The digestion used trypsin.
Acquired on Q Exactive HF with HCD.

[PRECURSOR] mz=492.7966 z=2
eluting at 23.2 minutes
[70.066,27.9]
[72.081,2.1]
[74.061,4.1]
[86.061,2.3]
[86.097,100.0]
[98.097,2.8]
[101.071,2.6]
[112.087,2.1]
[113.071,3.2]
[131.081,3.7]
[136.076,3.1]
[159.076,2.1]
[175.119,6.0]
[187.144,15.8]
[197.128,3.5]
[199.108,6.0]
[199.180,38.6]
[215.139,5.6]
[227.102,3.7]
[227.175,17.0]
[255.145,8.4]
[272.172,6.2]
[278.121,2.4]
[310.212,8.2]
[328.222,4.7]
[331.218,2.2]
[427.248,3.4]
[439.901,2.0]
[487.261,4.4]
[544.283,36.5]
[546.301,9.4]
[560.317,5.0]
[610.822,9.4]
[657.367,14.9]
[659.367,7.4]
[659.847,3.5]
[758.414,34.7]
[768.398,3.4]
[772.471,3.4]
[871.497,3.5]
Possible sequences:
#1 ILTLGSQPR (0.99)
Modified residues: none; Mass error: +2.3 ppm; Explained intensity: 82%; Cleavages seen: 7 of 8; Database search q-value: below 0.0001; Measured neutral mass: 983.579 Da
Labelled peaks:
70.07 imm P
74.06 imm T
86.10 imm L/I
101.07 imm Q
112.09 imm R-NH3
175.12 y1
187.14 int(LT-CO)
197.13 int(LT-H2O)
199.18 a2
215.14 int(LT)
227.18 b2
255.15 y2-NH3
272.17 y2
310.21 b3-H2O
328.22 b3
427.25 y8-H2O++
487.26 y4
544.28 y5
657.37 y6
758.41 y7
871.50 y8